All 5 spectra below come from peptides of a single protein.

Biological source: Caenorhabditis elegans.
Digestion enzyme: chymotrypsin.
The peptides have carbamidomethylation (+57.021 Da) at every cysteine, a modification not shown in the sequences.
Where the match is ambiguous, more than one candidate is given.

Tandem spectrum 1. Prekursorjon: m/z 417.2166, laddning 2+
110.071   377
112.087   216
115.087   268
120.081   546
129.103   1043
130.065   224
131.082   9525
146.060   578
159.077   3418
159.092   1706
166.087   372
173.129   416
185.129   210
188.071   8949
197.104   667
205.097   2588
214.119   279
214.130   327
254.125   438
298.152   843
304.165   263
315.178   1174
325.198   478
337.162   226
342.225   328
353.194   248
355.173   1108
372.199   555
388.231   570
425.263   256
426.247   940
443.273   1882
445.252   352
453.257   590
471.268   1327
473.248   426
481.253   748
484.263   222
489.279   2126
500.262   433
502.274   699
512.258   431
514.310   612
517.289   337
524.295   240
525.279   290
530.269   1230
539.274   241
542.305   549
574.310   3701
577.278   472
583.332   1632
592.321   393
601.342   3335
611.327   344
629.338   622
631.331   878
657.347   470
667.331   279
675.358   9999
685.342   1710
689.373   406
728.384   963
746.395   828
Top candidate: SATGRGVW (very high)
Peaks accounted for: immonium R-NH3 112.09, a2 131.08, b2 159.08, immonium W 159.09, y1 205.10, GR internal 214.13, y2 304.17, TGR internal 315.18, TGRG internal 372.20, a5 445.25, b5 473.25, y4-NH3 500.26, a6 502.27, b6-H2O 512.26, y4 517.29, b6 530.27, y5 574.31, a7 601.34, b7-H2O 611.33, b7 629.34, y6-H2O 657.35, y6 675.36, y7-H2O 728.38, y7 746.40

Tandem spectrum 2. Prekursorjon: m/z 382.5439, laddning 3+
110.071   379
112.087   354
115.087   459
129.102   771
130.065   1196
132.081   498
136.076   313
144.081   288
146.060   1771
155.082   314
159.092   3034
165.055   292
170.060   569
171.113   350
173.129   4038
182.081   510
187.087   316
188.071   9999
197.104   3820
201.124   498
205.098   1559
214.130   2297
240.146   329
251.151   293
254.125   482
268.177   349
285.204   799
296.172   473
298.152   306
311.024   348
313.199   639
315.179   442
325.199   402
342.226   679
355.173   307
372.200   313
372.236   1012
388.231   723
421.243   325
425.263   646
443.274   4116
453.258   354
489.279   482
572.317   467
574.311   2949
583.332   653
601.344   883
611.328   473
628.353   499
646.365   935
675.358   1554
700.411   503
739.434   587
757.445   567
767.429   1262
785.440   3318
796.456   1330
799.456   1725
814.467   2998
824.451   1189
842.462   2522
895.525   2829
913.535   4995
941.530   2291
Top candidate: GRVSATGRGVW (very high)
Peaks accounted for: immonium R-NH3 112.09, immonium W 159.09, y1-H2O 187.09, b2-NH3 197.10, y1 205.10, b2 214.13, a3 285.20, b3-NH3 296.17, b3 313.20, TGR internal 315.18, TGRG internal 372.20, b5-H2O 453.26, b6 572.32, y5 574.31, b7-H2O 611.33, y6 675.36, a8 757.45, b8-H2O 767.43, b8 785.44, a9 814.47, b9-H2O 824.45, b9 842.46, a10 913.54, b10 941.53

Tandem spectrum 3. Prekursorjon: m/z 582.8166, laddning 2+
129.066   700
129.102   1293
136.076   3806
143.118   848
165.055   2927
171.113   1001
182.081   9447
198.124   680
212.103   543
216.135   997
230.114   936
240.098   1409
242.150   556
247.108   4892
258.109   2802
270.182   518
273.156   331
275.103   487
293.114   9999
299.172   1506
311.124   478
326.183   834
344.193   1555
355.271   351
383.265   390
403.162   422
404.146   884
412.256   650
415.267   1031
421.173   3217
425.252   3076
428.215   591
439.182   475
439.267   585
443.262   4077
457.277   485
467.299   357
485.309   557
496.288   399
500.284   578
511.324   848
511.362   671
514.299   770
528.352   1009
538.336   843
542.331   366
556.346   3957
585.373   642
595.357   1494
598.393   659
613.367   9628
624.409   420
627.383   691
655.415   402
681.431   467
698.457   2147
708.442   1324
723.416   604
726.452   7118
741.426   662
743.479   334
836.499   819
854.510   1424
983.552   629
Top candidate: AGSKVIGIQEY (very high)
Peaks accounted for: b2 129.07, immonium Y 136.08, IG-CO internal 143.12, IG internal 171.11, y1 182.08, SK-H2O internal 198.12, SK internal 216.14, QE-CO internal 230.11, QE-H2O internal 240.10, IQ internal 242.15, QE internal 258.11, VIG internal 270.18, GSK internal 273.16, y2-H2O 293.11, GIQ internal 299.17, y2 311.12, b4-H2O 326.18, b4 344.19, VIGI internal 383.27, IGIQ internal 412.26, a5 415.27, y3-H2O 421.17, b5-H2O 425.25, GIQE internal 428.22, y3 439.18, b5 443.26, a6 528.35, b6-H2O 538.34, b6 556.35, a7 585.37, b7-H2O 595.36, b7 613.37, a8 698.46, b8-H2O 708.44, b8 726.45, b9-H2O 836.50, b9 854.51, b10 983.55

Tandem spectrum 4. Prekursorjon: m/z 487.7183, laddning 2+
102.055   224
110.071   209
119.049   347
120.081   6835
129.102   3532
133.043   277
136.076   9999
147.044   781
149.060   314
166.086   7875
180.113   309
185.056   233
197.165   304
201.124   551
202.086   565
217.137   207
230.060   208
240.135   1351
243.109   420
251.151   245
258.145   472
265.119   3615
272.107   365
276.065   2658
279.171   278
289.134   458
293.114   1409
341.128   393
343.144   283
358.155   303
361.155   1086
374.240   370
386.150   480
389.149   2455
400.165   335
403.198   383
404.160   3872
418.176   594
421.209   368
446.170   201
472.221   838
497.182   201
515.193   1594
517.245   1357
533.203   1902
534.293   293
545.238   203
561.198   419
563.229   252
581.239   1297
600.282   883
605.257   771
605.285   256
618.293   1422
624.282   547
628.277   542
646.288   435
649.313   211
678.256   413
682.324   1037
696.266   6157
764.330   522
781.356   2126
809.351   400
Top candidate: YEKCDIF (very high)
Peaks accounted for: immonium E 102.06, immonium F 120.08, immonium C(cam) 133.04, immonium Y 136.08, y1 166.09, EK-H2O internal 240.14, EK internal 258.15, a2 265.12, CD internal 276.07, y2 279.17, KC internal 289.13, b2 293.11, CDI internal 389.15, EKC-H2O internal 400.17, b3-H2O 403.20, KCD internal 404.16, EKC internal 418.18, b3 421.21, KCDI internal 517.25, EKCD internal 533.20, b4-H2O 563.23, b4 581.24, b5-H2O 678.26, y5 682.32, b5 696.27, a6 781.36, b6 809.35

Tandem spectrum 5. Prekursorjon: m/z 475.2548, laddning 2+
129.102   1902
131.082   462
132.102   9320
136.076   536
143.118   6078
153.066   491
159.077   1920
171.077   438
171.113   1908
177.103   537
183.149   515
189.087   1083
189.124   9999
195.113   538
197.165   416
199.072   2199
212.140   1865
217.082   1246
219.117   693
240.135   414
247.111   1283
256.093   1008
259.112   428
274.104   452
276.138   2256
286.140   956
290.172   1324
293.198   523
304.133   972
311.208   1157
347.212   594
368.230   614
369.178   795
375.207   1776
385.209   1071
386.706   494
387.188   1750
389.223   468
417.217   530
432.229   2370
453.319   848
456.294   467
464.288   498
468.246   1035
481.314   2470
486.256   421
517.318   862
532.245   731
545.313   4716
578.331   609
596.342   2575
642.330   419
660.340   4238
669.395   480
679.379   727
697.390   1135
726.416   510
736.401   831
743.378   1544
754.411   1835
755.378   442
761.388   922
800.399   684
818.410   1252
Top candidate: KM(+15.99)VGLDTGL (very high)
Peaks accounted for: TG-CO internal 131.08, y1 132.10, TG internal 159.08, y2-H2O 171.11, DT-CO internal 189.09, y2 189.12, DT-H2O internal 199.07, b2-CH4SO 212.14, DT internal 217.08, M(+15.99)V-CO internal 219.12, M(+15.99)V internal 247.11, DTG-H2O internal 256.09, b2-NH3 259.11, DTG internal 274.10, b2 276.14, GLD internal 286.14, y3 290.17, M(+15.99)VG internal 304.13, b3-CH4SO 311.21, a3 347.21, b4-CH4SO 368.23, b3 375.21, VGLD internal 385.21, y4-H2O 387.19, M(+15.99)VGL internal 417.22, b4 432.23, b5-CH4SO 481.31, a5 517.32, b5 545.31, b6-CH4SO 596.34, b6-H2O 642.33, b6 660.34, b7-CH4SO 697.39, b7-H2O 743.38, b8-CH4SO 754.41, b7 761.39, b8-H2O 800.40, b8 818.41

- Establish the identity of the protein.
  Glutamate dehydrogenase (gdh-1, Q23621).

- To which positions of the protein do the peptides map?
  GRVSATGRGVW (245-255), SATGRGVW (248-255), KMVGLDTGL (269-277), AGSKVIGIQEY (301-311), YEKCDIF (353-359).

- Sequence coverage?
  7% of the protein: 38 of 536 residues.